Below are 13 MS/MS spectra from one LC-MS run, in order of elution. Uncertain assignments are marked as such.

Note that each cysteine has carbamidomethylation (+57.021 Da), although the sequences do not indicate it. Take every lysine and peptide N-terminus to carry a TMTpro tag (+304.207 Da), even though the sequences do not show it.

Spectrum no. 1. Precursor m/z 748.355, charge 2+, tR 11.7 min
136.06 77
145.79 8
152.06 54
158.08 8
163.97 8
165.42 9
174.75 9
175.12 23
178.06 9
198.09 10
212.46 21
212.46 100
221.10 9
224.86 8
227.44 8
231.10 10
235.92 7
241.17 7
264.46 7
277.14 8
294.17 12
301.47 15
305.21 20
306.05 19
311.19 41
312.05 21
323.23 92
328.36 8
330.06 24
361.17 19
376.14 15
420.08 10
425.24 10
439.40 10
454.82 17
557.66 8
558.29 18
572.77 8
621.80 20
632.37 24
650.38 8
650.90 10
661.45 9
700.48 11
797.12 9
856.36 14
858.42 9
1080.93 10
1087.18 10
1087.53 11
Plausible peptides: unidentified
Neutral mass: 1494.695 Da

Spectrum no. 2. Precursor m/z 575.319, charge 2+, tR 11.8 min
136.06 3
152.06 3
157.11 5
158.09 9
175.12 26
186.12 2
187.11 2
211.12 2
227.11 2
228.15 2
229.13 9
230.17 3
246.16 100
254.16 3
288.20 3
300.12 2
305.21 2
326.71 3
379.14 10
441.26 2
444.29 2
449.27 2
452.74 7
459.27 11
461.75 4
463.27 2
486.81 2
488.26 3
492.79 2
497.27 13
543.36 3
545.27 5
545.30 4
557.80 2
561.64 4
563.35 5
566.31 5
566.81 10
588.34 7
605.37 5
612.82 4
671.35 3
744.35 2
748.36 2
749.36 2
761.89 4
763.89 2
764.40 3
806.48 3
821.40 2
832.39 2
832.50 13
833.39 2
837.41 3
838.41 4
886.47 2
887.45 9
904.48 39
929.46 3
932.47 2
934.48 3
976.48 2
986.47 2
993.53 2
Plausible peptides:
* GSRPSDAR (45%)
Neutral mass: 1148.623 Da
Peak identities: y1-H2O at 157.11; y1-NH3 at 158.09; y1 at 175.12; y2-H2O at 228.15; y2-NH3 at 229.13; y2 at 246.16; internal-RP at 254.16; internal-PSD at 300.12; cleaved tag at 305.21; b2 at 449.27; b6(2+) at 452.74; b7(2+) at 488.26; y5 at 545.27; precursor-H2O(2+) at 566.31; precursor-NH3(2+) at 566.81; b3-NH3 at 588.34; b3 at 605.37; b6-H2O at 886.47; b6-NH3 at 887.45; b6 at 904.48

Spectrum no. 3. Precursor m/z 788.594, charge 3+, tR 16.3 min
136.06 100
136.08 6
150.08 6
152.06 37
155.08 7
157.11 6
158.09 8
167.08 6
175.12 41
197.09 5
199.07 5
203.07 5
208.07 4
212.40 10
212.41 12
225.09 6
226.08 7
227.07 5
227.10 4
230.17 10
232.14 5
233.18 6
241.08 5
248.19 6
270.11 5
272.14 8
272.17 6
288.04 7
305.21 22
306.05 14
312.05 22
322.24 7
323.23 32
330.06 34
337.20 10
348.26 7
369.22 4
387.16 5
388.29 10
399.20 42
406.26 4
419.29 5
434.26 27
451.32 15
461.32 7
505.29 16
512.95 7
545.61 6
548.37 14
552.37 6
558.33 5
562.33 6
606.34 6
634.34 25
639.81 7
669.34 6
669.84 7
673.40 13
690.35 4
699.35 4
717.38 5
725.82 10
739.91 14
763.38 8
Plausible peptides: unassigned
Neutral mass: 2362.760 Da

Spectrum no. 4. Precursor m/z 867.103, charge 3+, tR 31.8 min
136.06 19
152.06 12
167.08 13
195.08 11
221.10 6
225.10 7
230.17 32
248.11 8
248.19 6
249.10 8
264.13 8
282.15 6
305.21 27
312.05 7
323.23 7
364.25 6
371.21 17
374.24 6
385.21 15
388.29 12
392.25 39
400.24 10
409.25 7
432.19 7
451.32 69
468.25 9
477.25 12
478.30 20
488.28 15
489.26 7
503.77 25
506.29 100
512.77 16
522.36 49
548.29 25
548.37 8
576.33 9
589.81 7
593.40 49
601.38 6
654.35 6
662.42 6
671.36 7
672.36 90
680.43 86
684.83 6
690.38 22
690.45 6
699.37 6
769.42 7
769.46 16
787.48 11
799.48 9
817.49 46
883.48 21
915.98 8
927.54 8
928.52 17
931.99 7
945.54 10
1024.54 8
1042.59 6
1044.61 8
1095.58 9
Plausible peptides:
* SNPSPPS(ph)AAM(ox)GSAVQHSAAK (55%)
* SNPS(ph)PPSAAM(ox)GSAVQHSAAK (45%)
Neutral mass: 2598.287 Da
Peak identities (top candidate): internal-HS at 225.10; internal-PSP-H2O at 264.13; internal-PSP at 282.15; cleaved tag at 305.21; a1 at 364.25; b1 at 392.25; y5-H2O(2+) at 400.24; y5(2+) at 409.25; y1 at 451.32; a2 at 478.30; b2-H2O at 488.28; b2-NH3 at 489.26; b2 at 506.29; y2 at 522.36; y3 at 593.40; y4-H2O at 662.42; b4-H2O at 672.36; y4 at 680.43; b4 at 690.38; b5-H2O at 769.42; y5-H2O at 799.48; y5 at 817.49; y6-H2O at 927.54; y6-NH3 at 928.52; y6 at 945.54; b8-H3PO4 at 1024.54; y7 at 1044.61; b9-H3PO4 at 1095.58

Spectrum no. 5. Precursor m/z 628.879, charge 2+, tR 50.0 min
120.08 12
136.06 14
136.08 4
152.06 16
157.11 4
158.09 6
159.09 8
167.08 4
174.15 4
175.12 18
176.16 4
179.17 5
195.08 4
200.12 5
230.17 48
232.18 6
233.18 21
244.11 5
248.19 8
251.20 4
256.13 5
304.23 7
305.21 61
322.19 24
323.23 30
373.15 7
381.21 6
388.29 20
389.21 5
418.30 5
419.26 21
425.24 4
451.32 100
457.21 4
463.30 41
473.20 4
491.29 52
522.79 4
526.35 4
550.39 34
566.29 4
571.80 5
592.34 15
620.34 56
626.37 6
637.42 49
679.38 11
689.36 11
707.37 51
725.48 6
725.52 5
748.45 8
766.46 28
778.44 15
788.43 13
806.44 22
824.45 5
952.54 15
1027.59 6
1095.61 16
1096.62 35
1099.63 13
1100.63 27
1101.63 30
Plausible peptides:
* GGNSSVK (45%)
Neutral mass: 1255.743 Da
Peak identities: cleaved tag at 305.21; b2 at 419.26; y1 at 451.32; y2 at 550.39; a4 at 592.34; b4 at 620.34; y3 at 637.42; a5 at 679.38; b5-H2O at 689.36; b5 at 707.37; a6 at 778.44; b6-H2O at 788.43; b6 at 806.44

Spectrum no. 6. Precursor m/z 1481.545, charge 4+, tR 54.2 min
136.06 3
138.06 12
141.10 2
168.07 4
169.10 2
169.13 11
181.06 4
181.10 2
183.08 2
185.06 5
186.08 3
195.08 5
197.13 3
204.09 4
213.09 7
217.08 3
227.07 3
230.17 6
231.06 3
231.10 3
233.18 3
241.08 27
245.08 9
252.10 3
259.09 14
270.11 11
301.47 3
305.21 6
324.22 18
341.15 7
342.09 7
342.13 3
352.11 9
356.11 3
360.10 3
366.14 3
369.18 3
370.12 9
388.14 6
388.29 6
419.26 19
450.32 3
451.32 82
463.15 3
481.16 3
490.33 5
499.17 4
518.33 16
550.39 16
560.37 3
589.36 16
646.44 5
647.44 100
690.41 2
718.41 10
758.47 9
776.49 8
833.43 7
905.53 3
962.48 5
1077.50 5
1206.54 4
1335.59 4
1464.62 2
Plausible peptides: not identified
Neutral mass: 5922.151 Da

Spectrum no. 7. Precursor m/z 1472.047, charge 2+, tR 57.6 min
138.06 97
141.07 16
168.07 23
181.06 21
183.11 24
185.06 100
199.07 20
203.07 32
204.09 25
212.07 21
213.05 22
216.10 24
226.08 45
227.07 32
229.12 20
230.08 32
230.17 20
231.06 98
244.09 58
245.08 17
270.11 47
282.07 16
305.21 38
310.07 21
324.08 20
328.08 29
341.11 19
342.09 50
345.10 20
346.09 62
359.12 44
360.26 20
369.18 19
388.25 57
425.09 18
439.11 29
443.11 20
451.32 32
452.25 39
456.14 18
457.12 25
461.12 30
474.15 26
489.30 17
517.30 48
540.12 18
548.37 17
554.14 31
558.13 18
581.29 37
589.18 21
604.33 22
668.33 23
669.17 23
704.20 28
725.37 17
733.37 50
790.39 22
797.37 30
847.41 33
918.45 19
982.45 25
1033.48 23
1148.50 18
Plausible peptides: no confident match
Neutral mass: 2942.079 Da

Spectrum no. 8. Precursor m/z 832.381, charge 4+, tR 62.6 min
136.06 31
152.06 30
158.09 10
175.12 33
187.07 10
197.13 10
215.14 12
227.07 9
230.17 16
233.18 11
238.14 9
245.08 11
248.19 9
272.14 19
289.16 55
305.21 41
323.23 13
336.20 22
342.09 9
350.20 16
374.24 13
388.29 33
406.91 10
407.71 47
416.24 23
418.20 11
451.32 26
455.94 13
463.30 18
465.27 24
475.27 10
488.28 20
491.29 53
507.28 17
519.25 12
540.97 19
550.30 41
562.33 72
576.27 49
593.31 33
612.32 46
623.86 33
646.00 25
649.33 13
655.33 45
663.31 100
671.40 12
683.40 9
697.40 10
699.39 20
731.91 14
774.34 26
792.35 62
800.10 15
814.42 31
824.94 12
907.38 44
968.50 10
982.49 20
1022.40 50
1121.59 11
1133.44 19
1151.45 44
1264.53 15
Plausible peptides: none found
Neutral mass: 3325.495 Da

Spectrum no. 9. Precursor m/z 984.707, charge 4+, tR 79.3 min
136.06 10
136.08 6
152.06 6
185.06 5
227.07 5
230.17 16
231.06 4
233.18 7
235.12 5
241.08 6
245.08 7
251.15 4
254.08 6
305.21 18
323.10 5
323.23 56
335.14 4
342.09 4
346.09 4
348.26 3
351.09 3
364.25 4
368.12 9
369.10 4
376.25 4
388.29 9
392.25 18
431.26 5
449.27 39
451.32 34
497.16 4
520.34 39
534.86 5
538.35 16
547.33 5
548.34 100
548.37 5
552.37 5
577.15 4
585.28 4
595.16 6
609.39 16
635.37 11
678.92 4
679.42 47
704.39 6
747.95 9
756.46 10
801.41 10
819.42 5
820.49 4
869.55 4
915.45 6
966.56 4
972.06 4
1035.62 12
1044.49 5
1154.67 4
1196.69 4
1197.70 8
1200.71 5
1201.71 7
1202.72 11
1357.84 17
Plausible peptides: unassigned
Neutral mass: 3934.799 Da

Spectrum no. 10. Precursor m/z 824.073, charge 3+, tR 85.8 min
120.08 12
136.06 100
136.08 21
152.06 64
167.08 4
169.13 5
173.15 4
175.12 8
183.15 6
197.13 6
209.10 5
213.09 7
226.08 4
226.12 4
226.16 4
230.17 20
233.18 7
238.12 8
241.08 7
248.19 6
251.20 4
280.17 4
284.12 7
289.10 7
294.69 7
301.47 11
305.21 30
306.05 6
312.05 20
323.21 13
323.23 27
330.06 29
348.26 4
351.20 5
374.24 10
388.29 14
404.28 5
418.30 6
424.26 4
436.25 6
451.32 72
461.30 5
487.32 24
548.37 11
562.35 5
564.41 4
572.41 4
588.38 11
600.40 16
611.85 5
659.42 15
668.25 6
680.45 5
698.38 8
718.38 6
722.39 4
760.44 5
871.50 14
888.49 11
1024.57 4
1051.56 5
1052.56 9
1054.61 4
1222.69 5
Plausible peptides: none found
Neutral mass: 2469.197 Da

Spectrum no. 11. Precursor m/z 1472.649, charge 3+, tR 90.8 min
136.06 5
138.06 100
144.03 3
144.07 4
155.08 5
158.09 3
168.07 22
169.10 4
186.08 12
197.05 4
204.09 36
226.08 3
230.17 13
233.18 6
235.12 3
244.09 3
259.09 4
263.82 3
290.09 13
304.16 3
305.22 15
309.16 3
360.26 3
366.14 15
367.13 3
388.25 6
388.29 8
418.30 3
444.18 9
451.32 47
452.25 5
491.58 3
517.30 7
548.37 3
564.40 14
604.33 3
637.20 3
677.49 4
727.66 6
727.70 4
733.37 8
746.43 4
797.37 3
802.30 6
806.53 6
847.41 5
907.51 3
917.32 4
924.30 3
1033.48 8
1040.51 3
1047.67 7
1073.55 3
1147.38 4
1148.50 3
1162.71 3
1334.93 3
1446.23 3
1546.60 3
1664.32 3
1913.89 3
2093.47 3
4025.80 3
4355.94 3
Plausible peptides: not identified
Neutral mass: 4414.925 Da

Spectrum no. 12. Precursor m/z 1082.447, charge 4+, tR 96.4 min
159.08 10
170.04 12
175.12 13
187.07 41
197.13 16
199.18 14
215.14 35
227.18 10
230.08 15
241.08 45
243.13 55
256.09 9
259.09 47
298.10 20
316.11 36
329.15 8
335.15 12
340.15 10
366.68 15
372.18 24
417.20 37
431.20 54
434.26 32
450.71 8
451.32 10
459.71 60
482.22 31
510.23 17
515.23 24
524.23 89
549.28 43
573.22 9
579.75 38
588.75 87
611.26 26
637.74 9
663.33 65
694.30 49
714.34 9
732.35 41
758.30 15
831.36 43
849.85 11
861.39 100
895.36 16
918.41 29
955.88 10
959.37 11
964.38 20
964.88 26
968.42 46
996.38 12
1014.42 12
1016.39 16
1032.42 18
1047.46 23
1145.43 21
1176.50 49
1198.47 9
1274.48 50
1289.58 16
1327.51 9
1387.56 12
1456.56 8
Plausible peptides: unassigned
Neutral mass: 4325.759 Da

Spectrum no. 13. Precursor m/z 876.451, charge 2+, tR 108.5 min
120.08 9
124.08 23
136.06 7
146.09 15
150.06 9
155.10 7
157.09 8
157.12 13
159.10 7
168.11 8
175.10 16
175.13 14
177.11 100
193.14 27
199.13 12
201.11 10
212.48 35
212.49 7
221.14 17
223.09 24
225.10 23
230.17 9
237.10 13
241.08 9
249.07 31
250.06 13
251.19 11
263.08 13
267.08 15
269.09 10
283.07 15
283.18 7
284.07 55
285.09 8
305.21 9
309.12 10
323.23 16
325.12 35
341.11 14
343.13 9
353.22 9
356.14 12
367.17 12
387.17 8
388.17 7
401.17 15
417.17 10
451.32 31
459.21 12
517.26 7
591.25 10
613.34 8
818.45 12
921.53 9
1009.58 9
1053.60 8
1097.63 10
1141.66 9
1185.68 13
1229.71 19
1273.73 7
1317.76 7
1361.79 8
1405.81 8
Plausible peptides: unidentified
Neutral mass: 1750.887 Da

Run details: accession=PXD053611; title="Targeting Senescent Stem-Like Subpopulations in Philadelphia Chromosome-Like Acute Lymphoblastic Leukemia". This sample is of Mus musculus origin. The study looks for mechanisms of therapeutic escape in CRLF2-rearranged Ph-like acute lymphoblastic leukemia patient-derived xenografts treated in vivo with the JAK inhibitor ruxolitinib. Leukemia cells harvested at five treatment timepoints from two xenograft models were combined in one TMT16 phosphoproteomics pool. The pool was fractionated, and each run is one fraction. Experimental condition: run type: fraction series; material: leukemia cells from xenograft; health: CRLF2-rearranged Ph-like B-cell acute lymphoblastic leukemia; treatment: ruxolitinib in vivo; extract: TiO2 phosphopeptide enrichment; mixed channels: ruxolitinib 0, 3, 7, 28, 56 days in two xenograft models; fraction: 3. The peptides result from digestion with trypsin. The instrument in this experiment was Q Exactive HF; ions were fragmented by HCD.